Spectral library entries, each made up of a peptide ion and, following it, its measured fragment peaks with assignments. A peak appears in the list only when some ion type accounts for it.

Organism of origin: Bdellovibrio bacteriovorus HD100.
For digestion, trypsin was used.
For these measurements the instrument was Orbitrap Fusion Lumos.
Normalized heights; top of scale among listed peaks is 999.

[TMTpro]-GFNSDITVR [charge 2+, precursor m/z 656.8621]
'257.160': 89 <y2-NH3+>; '274.186': 53 <y2+>; '305.214': 197 <cleaved tag>
'358.207': 63 <y3-NH3+>; '362.235': 131 <b1+>; '375.235': 61 <y3+>
'488.318': 999 <y4+>; '509.302': 148 <b2+>; '623.349': 92 <b3+>
'710.378': 70 <b4+>; '804.418': 69 <y7+>; '825.405': 845 <b5+>
'938.487': 126 <b6+>; '951.480': 59 <y8+>; '1039.538': 149 <b7+>
Confidence: secure, 99%

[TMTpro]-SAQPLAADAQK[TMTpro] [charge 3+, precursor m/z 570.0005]
'258.108': 53 <internal AAD>; '281.678': 41 <y2-NH3++>; '282.180': 77 <internal PLA>
'305.214': 180 <cleaved tag>; '451.320': 536 <y1+>; '463.284': 101 <b2+>
'561.369': 168 <y2-H2O+>; '579.377': 129 <y2+>; '591.342': 999 <b3+>
'650.415': 135 <y3+>; '765.445': 95 <y4+>; '801.481': 59 <b5+>
'836.479': 70 <y5+>; '872.511': 38 <b6+>
Confidence: secure, 99%